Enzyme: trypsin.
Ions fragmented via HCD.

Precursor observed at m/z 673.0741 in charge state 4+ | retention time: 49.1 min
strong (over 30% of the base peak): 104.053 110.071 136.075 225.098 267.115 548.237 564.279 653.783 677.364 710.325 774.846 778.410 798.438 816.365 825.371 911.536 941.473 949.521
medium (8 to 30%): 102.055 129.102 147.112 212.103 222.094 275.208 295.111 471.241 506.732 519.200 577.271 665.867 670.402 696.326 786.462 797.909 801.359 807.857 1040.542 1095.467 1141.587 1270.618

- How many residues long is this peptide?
  Length: 22 residues.

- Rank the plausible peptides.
  #1 MYSHPLHNDPNLETVYTLC(cam)EKK: 0.99

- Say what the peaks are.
  102.055: E immonium; 104.053: M immonium; 110.071: H immonium; 129.102: y1-H2O; 136.075: Y immonium; 147.112: y1; 212.103: int PN; 225.098: int SH; 267.115: a2; 275.208: y2; 295.111: b2; 471.241: y7^2; 519.200: b4; 548.237: b9^2; 564.279: y4; 577.271: int PLHND; 653.783: b11^2; 677.364: y5; 710.325: b12^2; 774.846: b13^2; 778.410: y6; 797.909: y13^2; 816.365: b14-H2O^2; 825.371: b14^2; 941.473: y7; 1040.542: y8; 1095.467: b9; 1141.587: y9